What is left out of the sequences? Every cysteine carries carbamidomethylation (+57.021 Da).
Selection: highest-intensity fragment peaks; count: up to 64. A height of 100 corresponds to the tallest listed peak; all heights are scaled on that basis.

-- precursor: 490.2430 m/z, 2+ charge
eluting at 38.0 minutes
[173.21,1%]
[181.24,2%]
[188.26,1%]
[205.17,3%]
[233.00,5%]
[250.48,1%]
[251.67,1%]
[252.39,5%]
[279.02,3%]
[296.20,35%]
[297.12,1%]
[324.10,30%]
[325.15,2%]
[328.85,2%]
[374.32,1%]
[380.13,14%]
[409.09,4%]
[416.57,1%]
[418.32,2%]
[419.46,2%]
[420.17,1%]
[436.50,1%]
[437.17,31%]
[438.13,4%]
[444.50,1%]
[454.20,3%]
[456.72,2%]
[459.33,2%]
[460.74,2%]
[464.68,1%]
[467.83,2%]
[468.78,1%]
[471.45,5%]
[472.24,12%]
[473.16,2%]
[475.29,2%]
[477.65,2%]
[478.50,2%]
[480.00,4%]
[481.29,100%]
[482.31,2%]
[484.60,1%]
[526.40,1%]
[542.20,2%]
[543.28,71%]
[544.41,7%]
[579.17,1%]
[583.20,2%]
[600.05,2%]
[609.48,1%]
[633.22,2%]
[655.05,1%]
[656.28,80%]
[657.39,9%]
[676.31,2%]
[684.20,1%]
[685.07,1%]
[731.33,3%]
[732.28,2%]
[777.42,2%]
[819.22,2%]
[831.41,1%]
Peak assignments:
* 181.24 = y1
* 296.20 = a2
* 324.10 = b2
* 380.13 = y3
* 409.09 = a3
* 437.17 = b3
* 438.13 = b3 isotope
* 481.29 = prec-H2O^2+
* 543.28 = y4
* 544.41 = y4 isotope
* 583.20 = b4-NH3
* 656.28 = y5
* 657.39 = y5 isotope
Plausible peptides:
1) CYIYQAR[Label:13C(6)]	55%
2) CYLYQAR[Label:13C(6)]	40%
The sequence fits with Ile and with Leu.

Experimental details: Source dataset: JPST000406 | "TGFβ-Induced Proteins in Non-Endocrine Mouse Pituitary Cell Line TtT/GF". Organism(s): Mus musculus. Sample conditions: strain: TtT/GF; material: cultured cells; silac mix: vehicle (light) and SB431542 TGFβ receptor I inhibitor (heavy); fraction: fraction 19. Digestion enzyme: trypsin. Instrument of acquisition: LTQ Orbitrap. The fragment scans are low resolution (about ±0.5 m/z).